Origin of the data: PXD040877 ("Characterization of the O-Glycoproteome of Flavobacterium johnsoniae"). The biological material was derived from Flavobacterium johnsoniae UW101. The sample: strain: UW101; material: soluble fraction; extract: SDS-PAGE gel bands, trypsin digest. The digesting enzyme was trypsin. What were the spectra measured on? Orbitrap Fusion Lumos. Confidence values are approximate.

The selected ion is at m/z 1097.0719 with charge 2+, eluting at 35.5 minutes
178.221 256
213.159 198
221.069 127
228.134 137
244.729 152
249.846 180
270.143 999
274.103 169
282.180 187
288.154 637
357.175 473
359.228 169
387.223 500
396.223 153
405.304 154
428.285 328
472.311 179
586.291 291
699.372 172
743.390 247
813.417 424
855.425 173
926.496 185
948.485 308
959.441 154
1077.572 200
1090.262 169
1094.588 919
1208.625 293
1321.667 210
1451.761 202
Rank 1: SSIVLNEIENPALNINSTHK
Match confidence: 0.90
Not ruled out: -
Formula: C94H157N27O33
Protein: Gasdermin bGSDM (Fjoh_1824, A5FIW4)
Protein's organism: Flavobacterium johnsoniae
What each peak is:
270.143 b3-18
1094.588 y10
288.154 b3
387.223 b4
357.175 int LNE
813.417 y7
1208.625 y11
586.291 y5
743.390 b7
1077.572 y10-17
213.159 int IV
282.180 int PAL
926.496 y8
699.372 y6
359.228 a4
396.223 int NPAL
228.134 int LN